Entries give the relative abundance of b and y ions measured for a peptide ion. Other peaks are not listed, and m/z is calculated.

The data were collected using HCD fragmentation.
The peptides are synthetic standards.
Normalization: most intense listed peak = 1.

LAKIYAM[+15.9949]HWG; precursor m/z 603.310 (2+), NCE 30
185.128 0.260 [b2]
262.119 0.340 [y2]
313.223 0.400 [b3]
399.178 0.500 [y3]
404.225 0.030 [b7^2]
426.307 0.830 [b4]
472.755 0.250 [b8^2]
511.250 0.860 [y8^2]
546.213 0.140 [y4]
546.768 0.430 [y9^2]
565.794 0.200 [b9^2]
589.371 0.120 [b5]
617.250 0.340 [y5]
660.408 0.070 [b6]
780.313 1.000 [y6]
807.443 0.130 [b7]
893.397 0.680 [y7]
944.502 0.240 [b8]
1021.492 0.190 [y8]
1092.530 0.070 [y9]

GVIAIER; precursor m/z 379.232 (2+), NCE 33
157.097 0.125 [b2]
175.119 0.525 [y1]
270.181 0.050 [b3]
304.162 0.088 [y2]
341.218 0.012 [b4]
417.246 0.300 [y3]
488.283 1.000 [y4]
601.367 0.288 [y5]

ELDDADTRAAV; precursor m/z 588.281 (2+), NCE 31
118.086 0.180 [y1]
189.123 0.150 [y2]
243.134 0.210 [b2]
358.161 0.040 [b3]
416.262 0.130 [y4]
517.309 0.710 [y5]
632.336 0.770 [y6]
703.373 0.510 [y7]
818.400 0.510 [y8]
916.401 0.070 [b8]
933.427 1.000 [y9]
1058.475 0.040 [b10]

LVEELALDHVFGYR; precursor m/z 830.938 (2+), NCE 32
175.119 0.100 [y1]
213.160 0.440 [b2]
338.182 0.020 [y2]
342.202 0.180 [b3]
395.204 0.160 [y3]
447.217 0.030 [y7^2]
471.245 0.360 [b4]
503.759 0.050 [y8^2]
539.277 0.130 [y9^2]
542.272 0.350 [y4]
584.329 0.070 [b5]
595.819 0.160 [y10^2]
641.341 0.220 [y5]
655.366 0.110 [b6]
660.341 0.100 [y11^2]
724.862 0.360 [y12^2]
774.396 0.180 [y13^2]
778.399 0.820 [y6]
883.477 0.030 [b8]
893.426 0.580 [y7]
1006.510 0.690 [y8]
1020.536 0.070 [b9]
1077.548 1.000 [y9]
1119.604 0.050 [b10]
1190.632 0.390 [y10]
1266.673 0.030 [b11]
1319.674 0.280 [y11]
1448.717 0.440 [y12]
1547.785 0.040 [y13]

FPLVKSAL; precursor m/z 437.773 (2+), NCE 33
132.102 0.130 [y1]
203.139 0.050 [y2]
245.128 0.120 [b2]
290.171 0.020 [y3]
358.213 0.030 [b3]
364.239 1.000 [y7^2]
418.266 0.340 [y4]
457.281 0.020 [b4]
517.334 0.460 [y5]
630.419 0.380 [y6]
727.471 0.150 [y7]
743.445 0.010 [b7]

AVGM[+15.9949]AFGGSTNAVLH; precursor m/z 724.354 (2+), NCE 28
156.077 0.430 [y1]
171.113 0.120 [b2]
228.134 0.290 [b3]
269.161 0.360 [y2]
368.229 0.120 [y3]
375.170 0.360 [b4]
439.266 0.070 [y4]
446.207 0.260 [b5]
501.754 0.030 [y10^2]
537.272 0.040 [y11^2]
553.309 0.070 [y5]
593.275 0.160 [b6]
610.790 0.070 [y12^2]
639.301 0.160 [y13^2]
650.297 0.030 [b7]
654.357 0.100 [y6]
688.835 0.030 [y14^2]
707.318 0.040 [b8]
741.389 0.120 [y7]
798.410 0.240 [y8]
855.432 1.000 [y9]
1002.500 0.610 [y10]
1009.441 0.020 [b11]
1073.537 0.430 [y11]
1080.478 0.030 [b12]
1179.546 0.020 [b13]
1220.573 0.010 [y12]
1277.594 0.090 [y13]
1292.630 0.010 [b14]

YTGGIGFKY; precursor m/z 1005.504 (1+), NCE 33
265.118 0.320 [b2]
310.176 1.000 [y2]
322.140 0.100 [b3]
379.161 0.690 [b4]
457.245 0.160 [y3]
492.245 0.120 [b5]
514.266 0.530 [y4]
549.267 0.090 [b6]
627.350 0.220 [y5]
684.372 0.140 [y6]
696.335 0.200 [b7]
741.393 0.390 [y7]
824.430 0.120 [b8]
842.441 0.470 [y8]

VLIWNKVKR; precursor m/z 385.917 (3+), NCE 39
175.119 1.000 [y1]
213.160 0.070 [b2]
265.692 0.020 [y4^2]
303.214 0.200 [y2]
322.714 0.050 [y5^2]
402.282 0.130 [y3]
415.753 0.070 [y6^2]
472.295 0.010 [y7^2]
530.377 0.140 [y4]
644.420 0.380 [y5]
830.500 0.220 [y6]